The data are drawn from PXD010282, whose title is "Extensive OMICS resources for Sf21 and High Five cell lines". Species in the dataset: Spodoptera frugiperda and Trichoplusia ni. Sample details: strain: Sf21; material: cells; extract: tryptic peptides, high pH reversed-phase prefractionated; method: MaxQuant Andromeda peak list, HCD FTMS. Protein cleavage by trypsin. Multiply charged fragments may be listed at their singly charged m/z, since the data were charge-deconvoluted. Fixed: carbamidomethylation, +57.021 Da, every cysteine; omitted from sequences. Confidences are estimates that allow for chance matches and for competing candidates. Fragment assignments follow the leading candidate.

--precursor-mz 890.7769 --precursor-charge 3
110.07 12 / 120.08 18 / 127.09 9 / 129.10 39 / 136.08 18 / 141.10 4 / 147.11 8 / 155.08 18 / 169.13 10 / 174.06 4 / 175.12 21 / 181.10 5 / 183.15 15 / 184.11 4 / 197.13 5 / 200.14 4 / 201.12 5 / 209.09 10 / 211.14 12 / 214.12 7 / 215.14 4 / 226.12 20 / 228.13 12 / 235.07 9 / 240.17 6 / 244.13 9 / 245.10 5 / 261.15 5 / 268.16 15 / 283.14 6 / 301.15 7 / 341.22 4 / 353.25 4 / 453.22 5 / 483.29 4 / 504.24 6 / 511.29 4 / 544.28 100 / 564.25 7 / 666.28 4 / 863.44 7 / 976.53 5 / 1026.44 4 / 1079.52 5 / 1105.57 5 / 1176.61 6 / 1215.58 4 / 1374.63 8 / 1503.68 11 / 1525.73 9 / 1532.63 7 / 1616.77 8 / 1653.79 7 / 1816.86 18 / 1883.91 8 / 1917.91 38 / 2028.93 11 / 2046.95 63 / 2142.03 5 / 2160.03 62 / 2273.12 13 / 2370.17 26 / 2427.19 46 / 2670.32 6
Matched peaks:
120.08,imm(F)
127.09,internal-GP-CO
136.08,imm(Y)
155.08,internal-GP
175.12,y1
183.15,internal-PI-CO
211.14,internal-PI
226.12,b2-H2O
244.13,b2
268.16,internal-GPI
283.14,b3-H2O
301.15,b3
483.29,a5
511.29,b5
544.28,y5
1079.52,y9
1525.73,y13
1653.79,y14
1816.86,y15
1917.91,y16
2028.93,y17-H2O
2046.95,y17
2142.03,y18-H2O
2160.03,y18
2273.12,y19
2370.17,y20
2427.19,y21
2670.32,prec
Top hit: DKGPIIETYQGFIETYRDPSGQR (confident)
Mods: none | Monoisotopic mass: 2669.3085 Da | Error: +0.1 ppm | Share of listed intensity explained: 69% | Cleavages seen: 12 of 22 | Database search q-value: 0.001 | Measured neutral mass: 2669.309 Da